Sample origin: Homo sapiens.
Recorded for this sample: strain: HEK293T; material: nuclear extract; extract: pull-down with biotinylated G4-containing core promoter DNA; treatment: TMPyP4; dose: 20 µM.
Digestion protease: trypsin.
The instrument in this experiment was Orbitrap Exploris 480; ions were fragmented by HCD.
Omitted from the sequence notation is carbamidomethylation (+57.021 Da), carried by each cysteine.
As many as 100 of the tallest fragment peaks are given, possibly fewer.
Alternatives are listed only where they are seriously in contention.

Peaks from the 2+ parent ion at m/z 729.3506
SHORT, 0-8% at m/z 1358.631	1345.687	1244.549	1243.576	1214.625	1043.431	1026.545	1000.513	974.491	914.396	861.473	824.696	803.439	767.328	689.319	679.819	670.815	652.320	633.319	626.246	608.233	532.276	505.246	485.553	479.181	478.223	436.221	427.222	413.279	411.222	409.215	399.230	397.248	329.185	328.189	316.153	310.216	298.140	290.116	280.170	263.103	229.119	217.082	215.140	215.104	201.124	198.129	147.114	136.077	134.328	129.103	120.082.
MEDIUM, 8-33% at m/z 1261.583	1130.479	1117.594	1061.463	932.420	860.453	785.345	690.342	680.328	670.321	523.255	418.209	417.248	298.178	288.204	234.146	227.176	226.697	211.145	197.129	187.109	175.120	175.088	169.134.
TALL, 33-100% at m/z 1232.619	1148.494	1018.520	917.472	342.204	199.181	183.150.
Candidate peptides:
1. VPLSEFDFSW[+15.9949]SK (fairly confident)
Mods: oxidation on W10
Share of listed intensity explained: 31%
Bonds covered: 11 of 11
Source protein: ATP-dependent RNA helicase DDX18 (DDX18, Q9NVP1)
Residues: 546-557
Order not fixed by the main ion series: none
Peak identities:
| m/z | ion |
|---|---|
| 120.08 | immonium F |
| 129.10 | y1-H2O |
| 147.11 | y1 |
| 169.13 | a2 |
| 197.13 | b2 |
| 234.15 | y2 |
| 298.18 | int. PLS |
| 310.22 | b3 |
| 397.25 | b4 |
| 418.21 | y3-H2O |
| 427.22 | int. PLSE |
| 436.22 | y3 |
| 479.18 | int. SEFD |
| 505.25 | y4-H2O |
| 523.26 | y4 |
| 652.32 | y5-H2O |
| 670.32 | y5 |
| 670.82 | y11-H2O++ |
| 679.82 | y11++ |
| 689.32 | int. PLSEFD |
| 785.35 | y6 |
| 932.42 | y7 |
| 1061.46 | y8 |
| 1130.48 | y9-H2O |
| 1148.49 | y9 |
| 1243.58 | y10-H2O |
| 1244.55 | y10-NH3 |
| 1261.58 | y10 |
| 1358.63 | y11 |